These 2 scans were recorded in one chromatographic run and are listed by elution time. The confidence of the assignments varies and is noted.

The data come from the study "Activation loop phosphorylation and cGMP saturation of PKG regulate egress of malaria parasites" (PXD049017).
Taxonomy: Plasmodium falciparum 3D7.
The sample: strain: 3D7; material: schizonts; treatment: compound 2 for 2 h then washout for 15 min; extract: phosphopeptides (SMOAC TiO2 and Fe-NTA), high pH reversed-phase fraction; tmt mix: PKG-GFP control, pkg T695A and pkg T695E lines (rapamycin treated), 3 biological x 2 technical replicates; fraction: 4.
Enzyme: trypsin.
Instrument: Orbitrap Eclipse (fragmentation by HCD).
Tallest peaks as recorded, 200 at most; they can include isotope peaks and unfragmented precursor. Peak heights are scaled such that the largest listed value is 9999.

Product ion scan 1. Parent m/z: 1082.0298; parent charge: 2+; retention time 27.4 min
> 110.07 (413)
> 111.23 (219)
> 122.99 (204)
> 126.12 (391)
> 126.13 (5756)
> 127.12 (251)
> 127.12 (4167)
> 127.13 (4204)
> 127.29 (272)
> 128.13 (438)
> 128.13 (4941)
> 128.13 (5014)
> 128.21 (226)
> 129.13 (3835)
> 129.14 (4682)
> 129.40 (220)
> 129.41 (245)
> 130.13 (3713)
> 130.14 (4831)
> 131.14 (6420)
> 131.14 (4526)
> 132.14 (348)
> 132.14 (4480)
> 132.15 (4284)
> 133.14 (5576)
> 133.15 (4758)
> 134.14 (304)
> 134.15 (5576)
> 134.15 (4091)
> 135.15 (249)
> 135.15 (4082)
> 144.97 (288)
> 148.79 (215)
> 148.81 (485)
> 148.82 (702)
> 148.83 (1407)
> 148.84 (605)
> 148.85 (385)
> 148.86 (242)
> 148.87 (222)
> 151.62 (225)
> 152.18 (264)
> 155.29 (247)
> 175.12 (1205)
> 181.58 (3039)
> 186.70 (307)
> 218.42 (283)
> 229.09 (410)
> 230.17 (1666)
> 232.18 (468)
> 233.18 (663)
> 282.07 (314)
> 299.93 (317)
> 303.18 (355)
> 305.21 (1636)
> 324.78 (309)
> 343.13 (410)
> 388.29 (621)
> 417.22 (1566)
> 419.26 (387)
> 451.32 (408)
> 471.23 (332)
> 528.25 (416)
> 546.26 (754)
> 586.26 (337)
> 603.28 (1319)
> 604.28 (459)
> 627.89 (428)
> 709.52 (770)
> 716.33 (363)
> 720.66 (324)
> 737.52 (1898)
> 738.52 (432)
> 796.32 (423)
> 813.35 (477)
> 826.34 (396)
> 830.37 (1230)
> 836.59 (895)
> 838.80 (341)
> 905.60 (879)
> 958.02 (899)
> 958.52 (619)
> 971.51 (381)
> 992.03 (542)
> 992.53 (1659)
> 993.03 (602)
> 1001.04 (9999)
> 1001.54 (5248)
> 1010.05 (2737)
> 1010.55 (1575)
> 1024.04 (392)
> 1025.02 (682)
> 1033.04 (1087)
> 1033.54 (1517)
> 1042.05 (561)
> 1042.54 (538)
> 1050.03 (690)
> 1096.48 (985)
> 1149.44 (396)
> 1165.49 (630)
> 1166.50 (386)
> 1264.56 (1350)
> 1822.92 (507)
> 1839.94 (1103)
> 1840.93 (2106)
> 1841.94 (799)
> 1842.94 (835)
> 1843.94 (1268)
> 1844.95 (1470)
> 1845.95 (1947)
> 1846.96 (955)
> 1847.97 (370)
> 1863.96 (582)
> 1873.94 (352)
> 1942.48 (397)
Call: [TMTpro]-K[TMTpro]VS[Phospho]HENSM[Oxidation]ENQR (0.80); alternatively [TMTpro]-K[TMTpro]VSHENS[Phospho]M[Oxidation]ENQR (0.20)
The site of the modification is ambiguous.
Species: Plasmodium falciparum
Measured neutral mass: 2162.045 Da
Labelled peaks, taking the likeliest candidate: 110.07 = imm. H, 126.12 = reporter, 126.13 = reporter, 127.12 = reporter, 127.12 = reporter, 127.13 = reporter, 128.13 = reporter, 128.13 = reporter, 128.13 = reporter, 129.13 = reporter, 129.14 = reporter, 130.13 = reporter, 130.14 = reporter, 131.14 = reporter, 131.14 = reporter, 132.14 = reporter, 132.14 = reporter, 132.15 = reporter, 133.14 = reporter, 133.15 = reporter, 134.14 = reporter, 134.15 = reporter, 134.15 = reporter, 135.15 = reporter, 135.15 = reporter, 175.12 = y1, 303.18 = y2, 305.21 = cleaved tag, 417.22 = y3, 528.25 = y4-H2O, 546.26 = y4, 709.52 = a1, 716.33 = y6-CH4SO, 737.52 = b1, 738.52 = b1 iso1, 830.37 = y7-CH4SO, 836.59 = b2, 905.60 = b3-H3PO4, 1033.04 = precursor-H3PO4++, 1033.54 = precursor-H3PO4++ iso1, 1050.03 = precursor-CH4SO++, 1096.48 = y9-CH4SO

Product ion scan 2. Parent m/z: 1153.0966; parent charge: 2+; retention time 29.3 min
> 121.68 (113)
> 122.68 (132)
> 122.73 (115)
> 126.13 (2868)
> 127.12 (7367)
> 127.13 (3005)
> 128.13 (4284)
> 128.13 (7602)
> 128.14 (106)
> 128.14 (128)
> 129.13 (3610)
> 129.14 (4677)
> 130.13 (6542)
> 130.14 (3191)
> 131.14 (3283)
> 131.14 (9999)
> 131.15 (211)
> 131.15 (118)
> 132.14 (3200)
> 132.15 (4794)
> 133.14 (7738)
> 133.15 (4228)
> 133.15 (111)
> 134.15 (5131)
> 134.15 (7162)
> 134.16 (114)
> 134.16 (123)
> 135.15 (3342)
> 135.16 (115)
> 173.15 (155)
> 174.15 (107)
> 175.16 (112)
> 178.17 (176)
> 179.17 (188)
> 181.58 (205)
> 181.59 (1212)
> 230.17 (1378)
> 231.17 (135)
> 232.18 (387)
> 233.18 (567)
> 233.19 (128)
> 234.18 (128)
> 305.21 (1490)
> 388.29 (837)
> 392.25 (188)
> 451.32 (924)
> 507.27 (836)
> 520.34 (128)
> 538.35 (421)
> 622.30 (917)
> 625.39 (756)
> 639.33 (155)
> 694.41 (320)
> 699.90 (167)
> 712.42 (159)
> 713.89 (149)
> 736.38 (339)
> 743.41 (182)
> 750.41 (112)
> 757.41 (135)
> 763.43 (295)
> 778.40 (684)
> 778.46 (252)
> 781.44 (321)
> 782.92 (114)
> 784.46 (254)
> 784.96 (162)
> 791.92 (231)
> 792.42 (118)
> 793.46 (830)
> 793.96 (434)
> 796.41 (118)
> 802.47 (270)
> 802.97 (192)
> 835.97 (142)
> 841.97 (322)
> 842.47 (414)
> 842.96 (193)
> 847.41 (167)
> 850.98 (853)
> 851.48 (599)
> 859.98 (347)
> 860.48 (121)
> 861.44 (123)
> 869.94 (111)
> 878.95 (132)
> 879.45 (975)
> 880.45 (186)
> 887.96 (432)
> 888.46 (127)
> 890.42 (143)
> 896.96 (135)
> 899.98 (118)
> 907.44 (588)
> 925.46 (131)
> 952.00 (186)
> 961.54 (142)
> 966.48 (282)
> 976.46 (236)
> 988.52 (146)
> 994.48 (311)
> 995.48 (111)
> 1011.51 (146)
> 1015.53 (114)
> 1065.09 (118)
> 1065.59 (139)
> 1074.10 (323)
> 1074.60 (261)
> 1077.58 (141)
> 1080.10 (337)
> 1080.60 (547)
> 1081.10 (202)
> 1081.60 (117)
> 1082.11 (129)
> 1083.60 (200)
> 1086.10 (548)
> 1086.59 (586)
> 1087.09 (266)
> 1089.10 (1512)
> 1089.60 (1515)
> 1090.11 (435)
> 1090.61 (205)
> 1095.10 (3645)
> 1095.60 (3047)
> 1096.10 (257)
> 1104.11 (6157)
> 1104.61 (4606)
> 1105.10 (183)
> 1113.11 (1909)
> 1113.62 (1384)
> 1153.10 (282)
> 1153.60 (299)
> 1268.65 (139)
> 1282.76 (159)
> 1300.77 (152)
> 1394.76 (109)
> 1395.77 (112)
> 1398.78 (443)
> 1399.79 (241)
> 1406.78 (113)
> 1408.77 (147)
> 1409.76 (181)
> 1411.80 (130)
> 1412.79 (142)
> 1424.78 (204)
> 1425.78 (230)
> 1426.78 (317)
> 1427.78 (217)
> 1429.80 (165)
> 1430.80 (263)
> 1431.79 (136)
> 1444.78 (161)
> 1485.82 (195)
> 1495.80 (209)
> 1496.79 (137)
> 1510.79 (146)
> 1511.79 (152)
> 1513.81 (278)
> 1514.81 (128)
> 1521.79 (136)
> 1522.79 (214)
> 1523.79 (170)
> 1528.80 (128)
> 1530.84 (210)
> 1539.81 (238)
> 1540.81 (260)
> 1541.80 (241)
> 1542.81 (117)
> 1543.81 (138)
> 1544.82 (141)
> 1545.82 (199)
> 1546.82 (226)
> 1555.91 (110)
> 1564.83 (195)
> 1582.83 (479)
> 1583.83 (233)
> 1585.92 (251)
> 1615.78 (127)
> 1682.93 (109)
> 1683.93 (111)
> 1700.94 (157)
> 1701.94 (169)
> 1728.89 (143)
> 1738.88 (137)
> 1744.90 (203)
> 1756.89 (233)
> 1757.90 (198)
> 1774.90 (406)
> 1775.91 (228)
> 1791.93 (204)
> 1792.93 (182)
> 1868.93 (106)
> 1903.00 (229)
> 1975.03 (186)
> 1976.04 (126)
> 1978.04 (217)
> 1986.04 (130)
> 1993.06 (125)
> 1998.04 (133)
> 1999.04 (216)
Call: [TMTpro]-SDDRESK[TMTpro]SS[Phospho]SSK[TMTpro] (0.98)
Species: Plasmodium falciparum
Measured neutral mass: 2304.179 Da
Labelled peaks: 126.13 = reporter, 127.12 = reporter, 127.13 = reporter, 128.13 = reporter, 128.13 = reporter, 128.14 = reporter, 128.14 = reporter, 129.13 = reporter, 129.14 = reporter, 130.13 = reporter, 130.14 = reporter, 131.14 = reporter, 131.14 = reporter, 131.15 = reporter, 131.15 = reporter, 132.14 = reporter, 132.15 = reporter, 133.14 = reporter, 133.15 = reporter, 133.15 = reporter, 134.15 = reporter, 134.15 = reporter, 134.16 = reporter, 134.16 = reporter, 135.15 = reporter, 135.16 = reporter, 305.21 = cleaved tag, 392.25 = b1, 451.32 = y1, 507.27 = b2, 520.34 = y2-H2O, 538.35 = y2, 622.30 = b3, 625.39 = y3, 694.41 = y4-H3PO4, 713.89 = b7++, 750.41 = a4, 757.41 = b8++, 778.40 = b4, 781.44 = y5-H3PO4, 791.92 = b9-H3PO4++, 792.42 = b9-H3PO4++ iso1, 793.46 = y9-H3PO4++, 793.96 = y9-H3PO4++ iso1, 850.98 = y10-H3PO4++, 851.48 = y10-H3PO4++ iso1, 878.95 = b11-H3PO4++, 879.45 = a5, 880.45 = a5 iso1, 890.42 = b5-NH3, 907.44 = b5, 966.48 = a6, 976.46 = b6-H2O, 994.48 = b6, 995.48 = b6 iso1, 1104.11 = precursor-H3PO4++, 1104.61 = precursor-H3PO4++ iso1, 1105.10 = precursor-H3PO4++ iso2, 1153.10 = precursor++, 1153.60 = precursor++ iso1, 1300.77 = y7-H3PO4, 1398.78 = a7, 1399.79 = a7 iso1, 1408.77 = b7-H2O, 1409.76 = b7-NH3, 1426.78 = b7, 1427.78 = b7 iso1, 1485.82 = a8, 1495.80 = b8-H2O, 1513.81 = b8, 1514.81 = b8 iso1, 1582.83 = b9-H3PO4, 1583.83 = b9-H3PO4 iso1, 1585.92 = y9-H3PO4, 1700.94 = y10-H3PO4, 1701.94 = y10-H3PO4 iso1, 1756.89 = b11-H3PO4, 1757.90 = b11-H3PO4 iso1